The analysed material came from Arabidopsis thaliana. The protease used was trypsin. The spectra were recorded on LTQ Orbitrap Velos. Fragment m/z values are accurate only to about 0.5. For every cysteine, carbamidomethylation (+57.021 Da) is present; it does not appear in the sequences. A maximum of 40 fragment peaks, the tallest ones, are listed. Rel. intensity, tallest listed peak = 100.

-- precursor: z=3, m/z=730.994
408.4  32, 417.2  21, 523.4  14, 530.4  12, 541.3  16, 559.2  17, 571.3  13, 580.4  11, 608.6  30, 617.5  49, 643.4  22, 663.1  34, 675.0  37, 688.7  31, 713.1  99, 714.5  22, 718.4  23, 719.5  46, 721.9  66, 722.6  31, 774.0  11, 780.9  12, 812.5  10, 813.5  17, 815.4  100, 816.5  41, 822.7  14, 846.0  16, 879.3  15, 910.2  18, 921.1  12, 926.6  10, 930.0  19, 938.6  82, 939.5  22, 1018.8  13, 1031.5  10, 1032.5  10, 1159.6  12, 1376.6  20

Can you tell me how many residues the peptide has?
It contains 20 residues.

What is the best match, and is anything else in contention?
[Acetyl]-ICGESGHFTQGCPSTLGANR
Conf.: highly likely, 85%
Other candidates: something unlisted (less likely, 15%)

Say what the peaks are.
408.4 y_8^2; 417.2 y_4; 530.4 y_5; 571.3 b_10-18^2 or b_5-18; 580.4 b_10^2; 608.6 b_11^2; 688.7 b_12^2; 718.4 y_7; 780.9 b_14^2; 815.4 y_8; 816.5 y_8 M+1; 910.2 y_17^2; 938.6 y_18^2; 1018.8 y_19^2; 1031.5 b_9; 1032.5 y_10; 1159.6 b_10; 1376.6 b_12